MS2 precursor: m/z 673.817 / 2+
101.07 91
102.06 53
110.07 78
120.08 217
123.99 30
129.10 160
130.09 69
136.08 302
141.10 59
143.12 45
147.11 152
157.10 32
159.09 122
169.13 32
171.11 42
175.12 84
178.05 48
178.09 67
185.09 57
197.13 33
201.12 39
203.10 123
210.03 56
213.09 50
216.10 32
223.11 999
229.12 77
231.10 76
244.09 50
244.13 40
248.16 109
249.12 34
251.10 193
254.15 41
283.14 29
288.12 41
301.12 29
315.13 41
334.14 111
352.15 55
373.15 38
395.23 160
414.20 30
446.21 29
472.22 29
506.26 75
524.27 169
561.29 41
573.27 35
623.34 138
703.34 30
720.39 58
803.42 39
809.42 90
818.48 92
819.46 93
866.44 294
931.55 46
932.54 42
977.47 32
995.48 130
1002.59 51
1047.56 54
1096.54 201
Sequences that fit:
1) SYTEGWVEFTK, almost certain
PTMs: none | Chemical formula: C63H87N13O20 | Calculated monoisotopic mass: 1345.6190 Da | Protein match: Pre-rRNA-processing protein ESF2 (ESF2, Q4HZ47) | Taxon: Gibberella zeae | Order not shown by the fragments: S1-Y2
Fragment ions:
102.06	imm(E)
120.08	imm(F)
129.10	y1-H2O
130.09	y1-NH3
136.08	imm(Y)
147.11	y1
159.09	imm(W)
201.12	int. VE-CO
203.10	int. TE-CO
213.09	int. TE-H2O
223.11	a2
229.12	int. VE
231.10	int. TE
248.16	y2
249.12	int. FT
251.10	b2
288.12	int. TEG
334.14	b3-H2O
352.15	b3
373.15	int. EGW
395.23	y3
472.22	int. EGWV
506.26	y4-H2O
524.27	y4
623.34	y5
809.42	y6
866.44	y7
977.47	y8-H2O
995.48	y8
1096.54	y9

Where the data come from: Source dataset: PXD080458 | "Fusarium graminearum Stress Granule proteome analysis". Species: Fusarium graminearum. The sample: extract: stress granule-enriched fraction. The digest was prepared with trypsin. The instrument used was Q Exactive.